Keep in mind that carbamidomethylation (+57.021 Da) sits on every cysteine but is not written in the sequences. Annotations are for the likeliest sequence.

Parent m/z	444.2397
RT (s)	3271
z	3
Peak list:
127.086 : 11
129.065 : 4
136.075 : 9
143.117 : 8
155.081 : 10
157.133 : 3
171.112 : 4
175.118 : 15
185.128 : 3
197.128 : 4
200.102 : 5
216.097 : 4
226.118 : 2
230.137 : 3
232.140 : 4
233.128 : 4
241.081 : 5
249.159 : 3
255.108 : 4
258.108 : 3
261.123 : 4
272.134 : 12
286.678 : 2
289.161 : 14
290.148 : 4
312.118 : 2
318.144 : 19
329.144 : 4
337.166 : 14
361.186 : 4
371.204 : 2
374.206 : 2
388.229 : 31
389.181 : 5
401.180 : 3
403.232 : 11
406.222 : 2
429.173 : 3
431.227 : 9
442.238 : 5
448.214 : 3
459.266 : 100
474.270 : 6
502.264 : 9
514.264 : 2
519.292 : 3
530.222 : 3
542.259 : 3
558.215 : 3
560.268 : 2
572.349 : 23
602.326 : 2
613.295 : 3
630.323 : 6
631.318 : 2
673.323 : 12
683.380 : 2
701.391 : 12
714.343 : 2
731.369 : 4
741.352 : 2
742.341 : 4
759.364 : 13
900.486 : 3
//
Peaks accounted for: y1 = 175.118, y2 = 289.161, y3 = 388.229, y4 = 459.266, y4^2 = 230.137, y5 = 572.349, y5^2 = 286.678, y6 = 701.391, y8 = 900.486, b2 = 155.081, b3 = 318.144, b4 = 431.227, b5 = 502.264, b6 = 630.323, b7 = 759.364, y2-NH3 = 272.134, y3-NH3 = 371.204, y4-NH3 = 442.238, y6-H2O = 683.380, y7-H2O^2 = 406.222, b6-NH3 = 613.295, b7-H2O = 741.352, b7-NH3 = 742.341, a2 = 127.086, a3 = 290.148, a4 = 403.232, a5 = 474.270, a6 = 602.326, a7 = 731.369, internal AV-CO = 143.117, internal IA-CO = 157.133, internal AV = 171.112, internal IA = 185.128, internal AQ = 200.102, internal PY-CO = 233.128, internal QE = 258.108, internal PY = 261.123, internal AQE = 329.144, internal PYI = 374.206, Y immonium = 136.075
Match: GPYIAQEIAVNR
Estimated probability: 0.99
Molecular formula: C59H95N17O18
Monoisotopic mass: 1329.7041 Da
Explained intensity: 80%
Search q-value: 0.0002
From protein: Uncharacterized protein (NVIE_005910, A0A060HGU1)
Residues: 332-343

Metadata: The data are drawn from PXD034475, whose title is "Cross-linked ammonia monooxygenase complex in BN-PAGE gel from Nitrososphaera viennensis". The analysed material came from Nitrososphaera viennensis EN76. The digesting enzyme was trypsin. Which instrument and fragmentation? Q Exactive HF and HCD.